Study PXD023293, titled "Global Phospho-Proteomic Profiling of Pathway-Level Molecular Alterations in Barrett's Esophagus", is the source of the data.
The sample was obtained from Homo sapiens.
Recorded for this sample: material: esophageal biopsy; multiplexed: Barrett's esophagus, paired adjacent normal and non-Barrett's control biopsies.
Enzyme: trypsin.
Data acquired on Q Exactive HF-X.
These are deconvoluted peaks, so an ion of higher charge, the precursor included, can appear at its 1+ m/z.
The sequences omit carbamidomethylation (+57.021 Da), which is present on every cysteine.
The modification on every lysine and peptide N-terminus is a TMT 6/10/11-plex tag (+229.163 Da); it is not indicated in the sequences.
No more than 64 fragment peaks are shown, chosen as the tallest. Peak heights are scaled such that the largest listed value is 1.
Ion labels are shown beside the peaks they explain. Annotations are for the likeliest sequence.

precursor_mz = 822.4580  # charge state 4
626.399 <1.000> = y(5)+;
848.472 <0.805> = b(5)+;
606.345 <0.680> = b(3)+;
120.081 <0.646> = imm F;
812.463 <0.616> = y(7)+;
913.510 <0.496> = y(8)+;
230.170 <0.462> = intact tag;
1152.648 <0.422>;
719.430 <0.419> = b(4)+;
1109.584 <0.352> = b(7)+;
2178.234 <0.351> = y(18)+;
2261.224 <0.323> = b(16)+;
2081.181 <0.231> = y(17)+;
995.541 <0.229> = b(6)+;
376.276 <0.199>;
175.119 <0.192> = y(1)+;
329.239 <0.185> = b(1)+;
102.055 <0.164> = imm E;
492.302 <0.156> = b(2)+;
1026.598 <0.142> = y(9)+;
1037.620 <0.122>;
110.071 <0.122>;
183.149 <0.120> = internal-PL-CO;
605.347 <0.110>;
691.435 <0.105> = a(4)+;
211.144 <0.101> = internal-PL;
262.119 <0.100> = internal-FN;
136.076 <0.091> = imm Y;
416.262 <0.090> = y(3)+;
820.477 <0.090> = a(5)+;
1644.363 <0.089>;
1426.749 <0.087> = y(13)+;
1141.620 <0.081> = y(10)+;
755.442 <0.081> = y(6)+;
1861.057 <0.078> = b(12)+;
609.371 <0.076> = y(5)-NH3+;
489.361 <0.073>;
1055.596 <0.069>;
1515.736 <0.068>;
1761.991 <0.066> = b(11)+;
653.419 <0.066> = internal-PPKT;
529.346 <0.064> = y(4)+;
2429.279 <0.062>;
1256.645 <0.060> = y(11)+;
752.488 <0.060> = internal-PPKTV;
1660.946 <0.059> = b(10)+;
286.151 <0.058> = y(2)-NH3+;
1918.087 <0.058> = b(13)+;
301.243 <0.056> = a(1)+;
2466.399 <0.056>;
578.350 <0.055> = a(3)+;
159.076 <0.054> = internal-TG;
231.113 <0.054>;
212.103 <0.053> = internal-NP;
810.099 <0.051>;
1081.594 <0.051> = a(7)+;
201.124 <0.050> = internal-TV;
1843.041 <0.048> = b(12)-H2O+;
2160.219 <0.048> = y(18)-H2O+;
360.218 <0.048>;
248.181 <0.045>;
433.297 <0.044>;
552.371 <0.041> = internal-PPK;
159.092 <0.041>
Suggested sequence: VYNIEFNPPKTVGIDDLTGEPLIQR (confidence 0.99)
Modifications: only the fixed ones; Chemical formula: C144[13C]8H242N34[15N]2O44; Precursor error: +0.4 ppm; Cleavages seen: 22 of 24; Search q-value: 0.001; Protein match: GTP:AMP phosphotransferase AK3, mitochondrial (AK3, Q9UIJ7); Residues: 137-161; Protein's organism: Homo sapiens; Precursor neutral mass: 3285.803 Da; Residues whose order the peaks leave open: P9-K10, I23-Q24